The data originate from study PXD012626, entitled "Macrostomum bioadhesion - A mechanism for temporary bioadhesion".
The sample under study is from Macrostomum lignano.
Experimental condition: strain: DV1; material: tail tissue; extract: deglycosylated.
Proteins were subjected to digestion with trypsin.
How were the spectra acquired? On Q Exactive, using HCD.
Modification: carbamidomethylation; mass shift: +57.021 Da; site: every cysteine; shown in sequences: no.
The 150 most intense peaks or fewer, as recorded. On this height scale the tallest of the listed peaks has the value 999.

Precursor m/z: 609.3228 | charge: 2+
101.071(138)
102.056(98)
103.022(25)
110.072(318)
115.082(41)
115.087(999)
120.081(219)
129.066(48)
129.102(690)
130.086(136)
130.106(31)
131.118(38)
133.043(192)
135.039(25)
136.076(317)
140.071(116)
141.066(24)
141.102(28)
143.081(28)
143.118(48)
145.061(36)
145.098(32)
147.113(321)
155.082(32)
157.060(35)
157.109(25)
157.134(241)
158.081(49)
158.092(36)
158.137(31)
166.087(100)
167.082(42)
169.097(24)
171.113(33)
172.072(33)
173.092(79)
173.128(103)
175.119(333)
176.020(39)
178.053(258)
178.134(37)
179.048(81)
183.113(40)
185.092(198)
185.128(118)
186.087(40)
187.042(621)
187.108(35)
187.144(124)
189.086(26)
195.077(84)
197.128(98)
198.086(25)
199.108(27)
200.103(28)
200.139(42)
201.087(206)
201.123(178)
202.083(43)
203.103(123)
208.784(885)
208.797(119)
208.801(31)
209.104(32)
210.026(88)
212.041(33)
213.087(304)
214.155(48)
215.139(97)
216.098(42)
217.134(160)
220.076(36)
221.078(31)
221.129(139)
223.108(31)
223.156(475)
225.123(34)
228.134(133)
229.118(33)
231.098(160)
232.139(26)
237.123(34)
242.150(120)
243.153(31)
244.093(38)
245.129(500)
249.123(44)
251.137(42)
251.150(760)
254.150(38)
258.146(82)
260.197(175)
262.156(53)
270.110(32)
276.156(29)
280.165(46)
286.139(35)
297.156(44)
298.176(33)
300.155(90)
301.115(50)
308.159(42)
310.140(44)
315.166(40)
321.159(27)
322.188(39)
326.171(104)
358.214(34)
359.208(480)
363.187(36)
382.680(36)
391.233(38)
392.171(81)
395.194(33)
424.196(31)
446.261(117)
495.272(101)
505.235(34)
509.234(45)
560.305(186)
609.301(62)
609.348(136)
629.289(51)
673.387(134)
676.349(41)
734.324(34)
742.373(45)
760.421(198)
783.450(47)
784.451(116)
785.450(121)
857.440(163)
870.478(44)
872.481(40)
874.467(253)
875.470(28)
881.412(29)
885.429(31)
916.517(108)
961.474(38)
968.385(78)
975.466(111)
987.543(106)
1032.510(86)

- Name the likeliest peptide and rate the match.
  ETINSLNGELK
Conf.: almost certain

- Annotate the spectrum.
  129.102 y1-H2O | 147.113 y1 | 213.087 b2-H2O | 874.467 y8 | 760.421 y7 | 560.305 y5 | 260.197 y2 | 857.440 y8-NH3 | 231.098 b2 | 130.086 y1-NH3 | 673.387 y6 | 203.103 a2 | 446.261 y4 | 987.543 y9 | 326.171 b3-H2O | 102.056 a1 | 130.106 y1-H2O iso1 | 875.470 y8 iso1

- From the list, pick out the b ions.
  b2.